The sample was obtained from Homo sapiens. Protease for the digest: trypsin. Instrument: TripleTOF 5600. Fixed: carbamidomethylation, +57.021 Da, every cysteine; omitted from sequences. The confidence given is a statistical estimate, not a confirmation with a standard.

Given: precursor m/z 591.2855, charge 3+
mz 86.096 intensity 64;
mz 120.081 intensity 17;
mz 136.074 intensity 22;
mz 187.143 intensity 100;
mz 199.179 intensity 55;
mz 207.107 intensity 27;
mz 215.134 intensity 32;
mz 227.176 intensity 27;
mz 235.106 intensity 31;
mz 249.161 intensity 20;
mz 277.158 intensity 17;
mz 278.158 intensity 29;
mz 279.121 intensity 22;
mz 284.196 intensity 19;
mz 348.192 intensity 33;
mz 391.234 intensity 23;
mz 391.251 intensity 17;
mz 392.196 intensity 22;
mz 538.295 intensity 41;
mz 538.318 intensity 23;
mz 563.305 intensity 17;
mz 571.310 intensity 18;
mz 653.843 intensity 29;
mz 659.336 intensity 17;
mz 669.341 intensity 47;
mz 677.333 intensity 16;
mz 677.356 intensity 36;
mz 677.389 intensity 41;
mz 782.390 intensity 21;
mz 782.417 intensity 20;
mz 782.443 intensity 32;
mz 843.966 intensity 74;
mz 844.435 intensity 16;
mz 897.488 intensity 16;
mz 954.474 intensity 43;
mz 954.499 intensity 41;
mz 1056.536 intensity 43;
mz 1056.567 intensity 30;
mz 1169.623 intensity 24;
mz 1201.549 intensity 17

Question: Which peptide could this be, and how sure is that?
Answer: IIGATDSCGDLMFLMK
Certainty: high, 99%

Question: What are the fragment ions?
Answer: 86.096 immonium L/I; 120.081 immonium F; 199.179 a2; 227.176 b2; 278.158 y2; 284.196 b3; 391.234 y3; 571.310 b6; 669.341 y5; 782.443 y6; 954.474 y8; 1201.549 y10